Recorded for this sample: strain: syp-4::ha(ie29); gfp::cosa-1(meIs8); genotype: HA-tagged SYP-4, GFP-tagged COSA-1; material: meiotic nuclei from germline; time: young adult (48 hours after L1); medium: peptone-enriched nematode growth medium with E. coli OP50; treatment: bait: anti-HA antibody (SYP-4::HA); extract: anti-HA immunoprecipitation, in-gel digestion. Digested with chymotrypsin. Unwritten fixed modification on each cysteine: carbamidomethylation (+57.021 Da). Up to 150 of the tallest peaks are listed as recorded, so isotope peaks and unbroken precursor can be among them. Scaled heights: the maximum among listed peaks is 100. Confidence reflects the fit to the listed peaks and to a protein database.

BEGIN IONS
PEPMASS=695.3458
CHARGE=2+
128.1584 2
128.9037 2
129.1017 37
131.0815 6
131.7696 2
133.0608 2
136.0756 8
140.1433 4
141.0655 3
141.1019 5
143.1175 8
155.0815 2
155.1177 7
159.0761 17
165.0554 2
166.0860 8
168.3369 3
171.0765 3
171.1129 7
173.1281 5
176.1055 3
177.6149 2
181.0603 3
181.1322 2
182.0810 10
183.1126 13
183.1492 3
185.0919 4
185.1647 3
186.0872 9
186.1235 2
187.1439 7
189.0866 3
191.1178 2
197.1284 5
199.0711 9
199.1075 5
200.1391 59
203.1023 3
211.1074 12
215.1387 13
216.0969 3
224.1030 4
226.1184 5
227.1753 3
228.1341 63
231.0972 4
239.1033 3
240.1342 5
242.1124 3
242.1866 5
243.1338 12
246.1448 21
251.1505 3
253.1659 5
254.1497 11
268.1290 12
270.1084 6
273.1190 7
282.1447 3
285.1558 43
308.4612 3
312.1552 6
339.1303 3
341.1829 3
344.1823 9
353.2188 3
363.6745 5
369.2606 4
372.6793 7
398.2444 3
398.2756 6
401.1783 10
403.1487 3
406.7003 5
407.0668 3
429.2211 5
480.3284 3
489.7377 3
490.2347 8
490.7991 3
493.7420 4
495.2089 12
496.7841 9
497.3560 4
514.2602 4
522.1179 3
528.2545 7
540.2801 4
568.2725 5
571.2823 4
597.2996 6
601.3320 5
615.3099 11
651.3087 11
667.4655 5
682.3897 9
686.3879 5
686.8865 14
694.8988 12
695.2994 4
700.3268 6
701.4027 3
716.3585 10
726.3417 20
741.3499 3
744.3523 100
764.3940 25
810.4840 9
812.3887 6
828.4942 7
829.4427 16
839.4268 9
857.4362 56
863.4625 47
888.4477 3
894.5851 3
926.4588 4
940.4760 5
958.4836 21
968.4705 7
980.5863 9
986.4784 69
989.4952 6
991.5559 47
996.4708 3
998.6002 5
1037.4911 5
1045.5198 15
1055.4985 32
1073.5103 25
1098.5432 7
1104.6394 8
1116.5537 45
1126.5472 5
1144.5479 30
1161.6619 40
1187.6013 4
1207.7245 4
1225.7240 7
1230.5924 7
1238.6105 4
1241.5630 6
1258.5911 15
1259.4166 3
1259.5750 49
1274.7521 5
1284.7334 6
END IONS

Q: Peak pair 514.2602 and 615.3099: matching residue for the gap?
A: The residue matching the gap of 101.0497 is threonine (T), residue mass 101.0477.

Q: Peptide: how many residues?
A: The peptide is 12 residues long.

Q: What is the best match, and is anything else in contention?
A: EDRITEIESANL (firm)

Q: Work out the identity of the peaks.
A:
- y2, 246.1448
- b3, 401.1783
- b4, 514.2602
- b5, 615.3099
- b6, 744.3523
- b6++, 372.6793
- b7, 857.4362
- b7++, 429.2211
- b8, 986.4784
- b8++, 493.7420
- b9, 1073.5103
- b10, 1144.5479
- b11, 1258.5911
- y2-H2O, 228.1341
- b5-H2O, 597.2996
- b6-H2O, 726.3417
- b6-H2O++, 363.6745
- b7-H2O, 839.4268
- b8-H2O, 968.4705
- b9-H2O, 1055.4985
- b9-H2O++, 528.2545
- b10-H2O, 1126.5472
- b11-NH3, 1241.5630
- a6, 716.3585
- a7, 829.4427
- a8, 958.4836
- a9, 1045.5198
- a10, 1116.5537
- a11, 1230.5924
- int(SAN), 273.1190
- int(ITE), 344.1823

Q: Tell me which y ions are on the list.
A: y2.

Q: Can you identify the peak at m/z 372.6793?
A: At m/z 372.6793: b6++, corresponding to the first 6 residues (EDRITE), charge 2+.

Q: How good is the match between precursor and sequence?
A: m/z calculated: 695.3464. Resulting error: -0.9 ppm.